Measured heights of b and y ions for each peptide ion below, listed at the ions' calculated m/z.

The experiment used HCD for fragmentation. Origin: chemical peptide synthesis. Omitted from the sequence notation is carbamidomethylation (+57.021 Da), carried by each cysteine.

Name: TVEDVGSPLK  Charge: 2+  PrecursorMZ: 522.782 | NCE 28
147.113 4 y1
201.123 51 b2
330.166 4 b3
357.250 18 y3
444.282 5 y4
445.193 5 b4
472.258 2 y9^2
501.303 20 y5
600.372 16 y6
715.398 22 y7
844.441 100 y8
943.509 3 y9

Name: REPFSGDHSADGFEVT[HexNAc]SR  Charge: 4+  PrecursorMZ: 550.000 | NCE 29
175.119 11 y1
262.151 5 y2
286.151 4 b2
463.709 100 b8^2
507.225 87 b9^2
530.272 4 b4
542.744 43 b10^2
566.278 40 y3
600.257 95 b11^2
628.768 92 b12^2
702.302 49 b13^2
766.824 80 b14^2
789.353 61 b7
794.389 8 y5
816.358 11 b15^2

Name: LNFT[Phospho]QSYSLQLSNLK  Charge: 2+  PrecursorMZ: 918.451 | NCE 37
147.113 30 y1
228.134 100 b2
260.197 27 y2
374.240 17 y3
461.272 68 y4
574.356 43 y5
702.414 28 y6
815.499 19 y7
902.531 43 y8
1065.594 29 y9
1152.626 37 y10

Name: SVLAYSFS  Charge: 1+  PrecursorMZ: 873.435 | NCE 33
187.108 39 b2
253.118 22 y2
300.192 100 b3
340.150 6 y3
371.229 54 b4
503.214 6 y4
534.292 5 b5
621.324 3 b6

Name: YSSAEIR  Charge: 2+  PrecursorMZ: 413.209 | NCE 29
175.119 21 y1
251.103 14 b2
288.203 34 y2
417.246 11 y3
488.283 19 y4
575.315 100 y5
662.347 99 y6

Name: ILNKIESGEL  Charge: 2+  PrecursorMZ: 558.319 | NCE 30
132.102 71 y1
227.175 59 b2
261.145 6 y2
318.166 3 y3
341.218 9 b3
405.198 8 y4
428.250 2 b8^2
469.313 17 b4
492.772 7 b9^2
501.777 2 y9^2
534.241 4 y5
582.397 14 b5
647.325 7 y6
711.440 19 b6
775.420 12 y7
798.472 7 b7
855.493 17 b8
889.463 100 y8
984.536 34 b9
1002.547 34 y9